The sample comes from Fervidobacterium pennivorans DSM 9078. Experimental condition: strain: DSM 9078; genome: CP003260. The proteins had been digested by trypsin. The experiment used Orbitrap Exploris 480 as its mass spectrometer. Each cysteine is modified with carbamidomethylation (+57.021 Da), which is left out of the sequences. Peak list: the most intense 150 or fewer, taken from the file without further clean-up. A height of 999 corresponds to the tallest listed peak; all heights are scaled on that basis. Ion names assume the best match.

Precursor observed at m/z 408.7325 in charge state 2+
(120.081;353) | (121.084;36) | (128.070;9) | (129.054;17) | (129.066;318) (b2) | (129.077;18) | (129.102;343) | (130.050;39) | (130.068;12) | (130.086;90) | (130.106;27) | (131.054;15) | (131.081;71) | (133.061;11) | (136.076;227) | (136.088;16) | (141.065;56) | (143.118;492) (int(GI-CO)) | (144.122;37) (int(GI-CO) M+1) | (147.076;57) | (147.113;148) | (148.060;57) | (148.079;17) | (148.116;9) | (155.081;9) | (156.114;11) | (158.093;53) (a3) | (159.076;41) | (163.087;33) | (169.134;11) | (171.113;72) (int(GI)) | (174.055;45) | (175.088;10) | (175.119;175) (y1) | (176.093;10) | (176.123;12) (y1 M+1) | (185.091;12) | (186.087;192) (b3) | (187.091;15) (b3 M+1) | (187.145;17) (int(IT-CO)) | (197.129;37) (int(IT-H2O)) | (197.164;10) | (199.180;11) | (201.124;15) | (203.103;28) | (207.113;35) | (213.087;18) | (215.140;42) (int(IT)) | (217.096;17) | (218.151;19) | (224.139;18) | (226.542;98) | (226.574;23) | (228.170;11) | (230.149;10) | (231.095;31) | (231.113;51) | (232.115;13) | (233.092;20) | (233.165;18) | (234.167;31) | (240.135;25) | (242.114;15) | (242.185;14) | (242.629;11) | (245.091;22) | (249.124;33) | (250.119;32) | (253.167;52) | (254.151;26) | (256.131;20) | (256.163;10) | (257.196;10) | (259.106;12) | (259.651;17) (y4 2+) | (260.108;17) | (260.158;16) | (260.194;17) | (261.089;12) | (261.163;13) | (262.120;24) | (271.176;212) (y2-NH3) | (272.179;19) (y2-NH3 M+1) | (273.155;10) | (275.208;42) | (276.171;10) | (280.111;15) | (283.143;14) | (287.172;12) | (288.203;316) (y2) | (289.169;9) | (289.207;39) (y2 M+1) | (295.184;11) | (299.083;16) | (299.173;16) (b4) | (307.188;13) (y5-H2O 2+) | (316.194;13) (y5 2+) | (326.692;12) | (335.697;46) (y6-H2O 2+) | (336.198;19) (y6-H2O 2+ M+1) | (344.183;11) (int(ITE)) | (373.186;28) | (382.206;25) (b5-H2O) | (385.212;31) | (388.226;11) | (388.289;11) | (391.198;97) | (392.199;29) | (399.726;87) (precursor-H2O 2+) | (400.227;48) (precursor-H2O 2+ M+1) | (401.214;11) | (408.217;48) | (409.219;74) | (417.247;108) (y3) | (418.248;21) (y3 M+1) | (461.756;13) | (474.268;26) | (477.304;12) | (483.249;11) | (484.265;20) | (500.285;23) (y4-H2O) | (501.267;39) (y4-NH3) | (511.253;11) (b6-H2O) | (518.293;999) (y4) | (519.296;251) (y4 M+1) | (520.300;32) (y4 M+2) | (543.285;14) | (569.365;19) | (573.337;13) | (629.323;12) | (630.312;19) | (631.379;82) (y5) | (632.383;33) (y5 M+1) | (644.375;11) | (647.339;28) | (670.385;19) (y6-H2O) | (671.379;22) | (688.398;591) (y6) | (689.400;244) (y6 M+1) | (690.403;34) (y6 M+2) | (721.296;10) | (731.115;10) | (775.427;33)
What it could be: {"GAGITELR": "99%"}
Error: +0.4 ppm
Bond coverage: 6 of 7
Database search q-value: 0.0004
Species: Fervidobacterium pennivorans
Neutral mass: 815.450 Da
Residues whose order the peaks leave open: G1-A2